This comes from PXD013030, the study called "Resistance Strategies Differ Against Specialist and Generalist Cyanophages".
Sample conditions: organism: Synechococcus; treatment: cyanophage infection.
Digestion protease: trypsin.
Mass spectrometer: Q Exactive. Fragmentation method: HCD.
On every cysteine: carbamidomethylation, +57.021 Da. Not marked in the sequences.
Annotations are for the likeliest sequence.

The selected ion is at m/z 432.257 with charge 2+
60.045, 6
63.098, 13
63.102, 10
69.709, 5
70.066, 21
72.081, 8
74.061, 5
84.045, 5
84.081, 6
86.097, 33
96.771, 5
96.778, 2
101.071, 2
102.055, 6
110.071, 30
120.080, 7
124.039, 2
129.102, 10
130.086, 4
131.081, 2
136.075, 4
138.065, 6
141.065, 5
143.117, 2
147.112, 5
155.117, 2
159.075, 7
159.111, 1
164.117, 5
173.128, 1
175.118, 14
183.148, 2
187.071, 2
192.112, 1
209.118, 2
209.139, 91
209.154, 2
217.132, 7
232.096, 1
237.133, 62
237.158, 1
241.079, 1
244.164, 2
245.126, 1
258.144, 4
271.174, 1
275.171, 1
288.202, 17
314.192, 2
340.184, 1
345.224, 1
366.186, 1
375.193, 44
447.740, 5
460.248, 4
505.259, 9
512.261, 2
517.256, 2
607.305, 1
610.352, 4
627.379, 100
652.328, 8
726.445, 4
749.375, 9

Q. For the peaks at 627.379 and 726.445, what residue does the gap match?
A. A difference of 99.066 is observed; it matches valine (V), residue mass 99.068.

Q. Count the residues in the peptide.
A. 7 residues in total.

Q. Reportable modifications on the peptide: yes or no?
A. No modifications to list.

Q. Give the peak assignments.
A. 175.118 y1+ +R, 288.202 y2+ +I, 627.379 y5+ +PLE, 314.192 y5++, 726.445 y6+ +V, 237.133 b2+ +HV, 271.174 y2-NH3+, 610.352 y5-NH3+, 209.139 a2+, 340.184 internal-PLE, 70.066 immonium P, 72.081 immonium V, 84.045 immonium E-H2O, 86.097 immonium L/I, 102.055 immonium E, 110.071 immonium H

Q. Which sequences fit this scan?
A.
1) HVPLEIR, probability 85%

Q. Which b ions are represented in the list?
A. b2.

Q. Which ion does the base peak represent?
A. The peak at m/z 627.379 belongs to y5+, i.e. the last 5 residues (PLEIR), charge 1+.